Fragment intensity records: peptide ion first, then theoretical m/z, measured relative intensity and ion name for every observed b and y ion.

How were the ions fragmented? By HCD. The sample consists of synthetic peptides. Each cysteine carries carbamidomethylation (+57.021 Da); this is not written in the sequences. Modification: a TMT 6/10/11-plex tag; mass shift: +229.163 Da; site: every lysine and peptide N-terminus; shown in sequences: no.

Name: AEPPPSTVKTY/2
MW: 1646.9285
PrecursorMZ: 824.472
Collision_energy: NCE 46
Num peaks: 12
301.207 100 b1
430.250 76 b2
527.303 31 b3
561.324 7 y8++
624.355 3 b4
640.387 30 y3
739.455 14 y4
840.503 13 y5
927.535 18 y6
1024.588 25 y7
1121.640 19 y8
1218.693 6 y9

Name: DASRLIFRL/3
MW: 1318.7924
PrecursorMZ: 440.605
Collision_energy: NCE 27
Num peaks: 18
132.102 5 y1
218.139 1 y3++
274.681 4 y4++
288.203 4 y2
330.187 57 b4++
331.223 2 y5++
345.197 54 b1
386.729 7 b5++
409.274 3 y6++
416.234 12 b2
435.271 53 y3
443.271 33 b6++
452.790 2 y7++
488.309 100 y8++
503.266 10 b3
516.806 26 b7++
548.355 31 y4
661.440 24 y5

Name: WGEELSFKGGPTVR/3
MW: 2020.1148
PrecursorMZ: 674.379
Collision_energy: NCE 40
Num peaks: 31
175.119 100 y1
274.187 11 y2
375.235 2 y3
416.250 30 b1
472.288 27 y4
473.271 12 b2
529.309 13 y5
545.832 9 y8++
586.331 39 y6
589.348 13 y9++
602.314 42 b3
645.890 21 y10++
710.411 17 y11++
718.403 22 b8++
731.356 66 b4
746.914 17 b9++
774.933 14 y12++
775.424 45 b10++
803.444 41 y13++
823.951 3 b11++
844.440 26 b5
874.475 18 b12++
924.009 26 b13++
931.472 28 b6
943.589 11 y7
1078.541 9 b7
1090.657 12 y8
1177.689 25 y9
1290.773 11 y10
1549.842 3 b10
1605.880 11 y13

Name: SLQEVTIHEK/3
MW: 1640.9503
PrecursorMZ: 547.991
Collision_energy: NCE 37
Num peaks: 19
317.202 7 b1
321.692 100 y3++
376.276 55 y1
378.234 11 y4++
428.758 7 y5++
430.286 20 b2
478.292 5 y6++
505.318 97 y2
558.345 32 b3
569.327 4 b8++
633.848 3 b9++
642.377 80 y3
687.387 71 b4
755.461 13 y4
786.456 26 b5
856.509 13 y5
887.504 36 b6
955.577 2 y6
1000.588 8 b7

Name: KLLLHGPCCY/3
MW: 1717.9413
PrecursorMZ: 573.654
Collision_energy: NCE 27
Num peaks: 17
182.081 6 y1
294.218 3 b1++
342.112 28 y2
350.760 3 b2++
407.302 11 b3++
463.844 27 b4++
502.142 6 y3
532.373 100 b5++
560.884 64 b6++
599.195 15 y4
609.410 5 b7++
656.217 24 y5
689.426 24 b8++
769.441 3 b9++
793.276 3 y6
813.596 1 b3
926.680 4 b4

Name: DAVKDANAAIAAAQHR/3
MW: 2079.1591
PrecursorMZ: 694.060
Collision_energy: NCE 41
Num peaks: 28
175.119 98 y1
312.178 14 y2
345.197 71 b1
416.234 56 b2
436.784 11 b4++
440.236 9 y3
494.297 100 b5++
511.274 11 y4
515.303 29 b3
529.816 16 b6++
582.311 16 y5
586.837 77 b7++
622.356 66 b8++
653.348 36 y6
657.875 80 b9++
714.417 34 b10++
749.935 25 b11++
766.432 19 y7
783.439 7 y13++
785.454 10 b12++
837.469 21 y8
868.492 10 y15++
908.506 16 y9
987.588 5 b5
1022.549 9 y10
1093.586 28 y11
1208.613 9 y12
1314.742 3 b9